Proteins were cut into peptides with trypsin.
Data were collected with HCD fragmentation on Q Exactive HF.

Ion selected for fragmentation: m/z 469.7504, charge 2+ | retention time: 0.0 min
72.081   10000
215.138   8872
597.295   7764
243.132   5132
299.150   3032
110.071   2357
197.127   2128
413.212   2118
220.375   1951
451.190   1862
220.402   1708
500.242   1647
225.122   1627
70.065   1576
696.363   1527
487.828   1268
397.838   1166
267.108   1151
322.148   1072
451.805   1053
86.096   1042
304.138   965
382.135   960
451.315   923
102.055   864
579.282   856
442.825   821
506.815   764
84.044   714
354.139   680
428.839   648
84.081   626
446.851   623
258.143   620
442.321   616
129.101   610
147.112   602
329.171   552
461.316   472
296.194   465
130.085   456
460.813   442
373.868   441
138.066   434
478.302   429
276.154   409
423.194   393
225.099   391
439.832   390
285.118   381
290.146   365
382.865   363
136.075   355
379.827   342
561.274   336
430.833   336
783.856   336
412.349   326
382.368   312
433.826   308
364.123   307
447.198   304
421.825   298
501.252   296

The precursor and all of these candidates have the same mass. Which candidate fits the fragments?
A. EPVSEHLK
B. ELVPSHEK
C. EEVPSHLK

B: ELVPSHEK. Compare the matched b and y ions: 1 for A, 8 for B and 1 for C.

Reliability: firm, 99%
Peaks accounted for: 72.081 V immonium, 215.138 a2+, 597.295 y5+, 243.132 b2+, 299.150 y5++, 110.071 H immonium, 197.127 VP internal, 413.212 y3+, 451.190 PSHE internal, 500.242 y4+, 225.122 b2-H2O+, 70.065 P immonium, 696.363 y6+, 267.108 HE internal, 322.148 PSH internal, 86.096 L/I immonium, 304.138 PSH-H2O internal, 102.055 a1+, 579.282 y5-H2O+, 84.044 E-H2O immonium, 354.139 SHE internal, 84.081 K-NH3 immonium, 258.143 y2-H2O+, 129.101 y1-H2O+, 147.112 y1+, 130.085 y1-NH3+, 276.154 y2+, 225.099 SH internal, 290.146 y5-H2O++